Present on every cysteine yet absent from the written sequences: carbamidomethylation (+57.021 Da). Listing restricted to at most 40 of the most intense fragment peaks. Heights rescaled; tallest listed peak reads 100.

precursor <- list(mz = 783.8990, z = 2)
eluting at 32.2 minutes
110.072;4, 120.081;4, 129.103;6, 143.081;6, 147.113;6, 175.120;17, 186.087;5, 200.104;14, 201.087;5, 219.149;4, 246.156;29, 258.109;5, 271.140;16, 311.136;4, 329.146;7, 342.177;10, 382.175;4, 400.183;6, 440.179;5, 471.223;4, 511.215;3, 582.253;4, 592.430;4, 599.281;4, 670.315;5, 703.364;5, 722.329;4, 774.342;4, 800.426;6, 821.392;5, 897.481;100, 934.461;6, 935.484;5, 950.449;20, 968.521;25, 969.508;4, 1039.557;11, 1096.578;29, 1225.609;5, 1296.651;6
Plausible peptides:
1. AAQAEGAAPPSALADAR: 99%
PTMs: none; Chemical formula: C65H107N21O24; Calculated monoisotopic mass: 1565.7798 Da; Mass error: +2.3 ppm; Bond coverage: 11 of 16; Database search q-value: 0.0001; Protein: Uncharacterized protein (PANT1444_LOCUS18352, A0A7S0HYW7); Protein's organism: Phaeocystis antarctica
Interpreted peaks:
110.072;4 [n/a], 120.081;4 [n/a], 129.103;6 [n/a], 143.081;6 [b2], 147.113;6 [n/a], 175.120;17 [y1], 186.087;5 [n/a], 200.104;14 [int(AQ)], 201.087;5 [int(AE)], 219.149;4 [n/a], 246.156;29 [y2], 258.109;5 [int(AEG)], 271.140;16 [b3], 311.136;4 [int(QAE-H2O)], 329.146;7 [int(QAE)], 342.177;10 [b4], 382.175;4 [n/a], 400.183;6 [int(AQAE)], 440.179;5 [n/a], 471.223;4 [b5], 511.215;3 [b6-NH3], 582.253;4 [b7-NH3], 592.430;4 [n/a], 599.281;4 [b7], 670.315;5 [b8], 703.364;5 [y7], 722.329;4 [n/a], 774.342;4 [n/a], 800.426;6 [y8], 821.392;5 [n/a], 897.481;100 [y9], 934.461;6 [n/a], 935.484;5 [n/a], 950.449;20 [n/a], 968.521;25 [y10], 969.508;4 [n/a], 1039.557;11 [y11], 1096.578;29 [y12], 1225.609;5 [y13], 1296.651;6 [y14]

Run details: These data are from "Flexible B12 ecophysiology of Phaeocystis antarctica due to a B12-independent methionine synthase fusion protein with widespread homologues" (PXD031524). Organism: Phaeocystis antarctica. The study examines how the Antarctic haptophyte Phaeocystis antarctica responds to a matrix of iron and vitamin B12 conditions, testing whether it requires B12. Cultures were analysed by label-free shotgun proteomics with proteogenomics, which detected a B12-independent methionine synthase fusion protein (MetE-fusion). The protein sample was treated with trypsin for digestion. Acquisition instrument: Q Exactive.